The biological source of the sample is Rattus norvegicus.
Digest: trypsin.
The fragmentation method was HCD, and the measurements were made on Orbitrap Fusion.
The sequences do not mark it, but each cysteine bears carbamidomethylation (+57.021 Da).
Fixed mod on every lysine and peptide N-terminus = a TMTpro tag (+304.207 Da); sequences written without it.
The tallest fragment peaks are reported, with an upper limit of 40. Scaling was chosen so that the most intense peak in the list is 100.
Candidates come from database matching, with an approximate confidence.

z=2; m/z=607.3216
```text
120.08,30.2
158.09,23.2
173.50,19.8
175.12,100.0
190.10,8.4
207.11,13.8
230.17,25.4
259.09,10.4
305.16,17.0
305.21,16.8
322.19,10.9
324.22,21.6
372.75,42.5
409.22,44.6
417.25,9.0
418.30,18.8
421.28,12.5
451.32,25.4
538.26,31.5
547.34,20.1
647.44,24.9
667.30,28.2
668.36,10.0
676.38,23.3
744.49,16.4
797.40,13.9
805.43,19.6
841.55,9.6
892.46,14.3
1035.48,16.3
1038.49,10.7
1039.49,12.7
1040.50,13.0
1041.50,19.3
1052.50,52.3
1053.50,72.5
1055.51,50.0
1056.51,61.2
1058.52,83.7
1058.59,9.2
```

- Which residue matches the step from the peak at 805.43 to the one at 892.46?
  The spacing comes out at 87.03. That corresponds to serine (S), residue mass 87.03.

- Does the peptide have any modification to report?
  No, nothing to report.

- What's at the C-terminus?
  Arginine, R.

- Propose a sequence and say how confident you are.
  LEEESFR
Confidence in the match: 99%
Alternatives: n/a

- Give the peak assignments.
  175.12 = y_1 +R; 322.19 = y_2 +F; 409.22 = y_3 +S; 538.26 = y_4 +E; 667.30 = y_5 +E; 418.30 = b_1 +L; 547.34 = b_2 +E; 676.38 = b_3 +E; 805.43 = b_4 +E; 892.46 = b_5 +S; 158.09 = y_1-NH3; 305.16 = y_2-NH3; 120.08 = immonium F; 305.21 = tag ion

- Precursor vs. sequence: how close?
  The calculated m/z is 607.3228, so the error is -2.0 ppm.

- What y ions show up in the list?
  y1, y2, y3, y4 and y5.

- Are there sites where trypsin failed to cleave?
  No, none.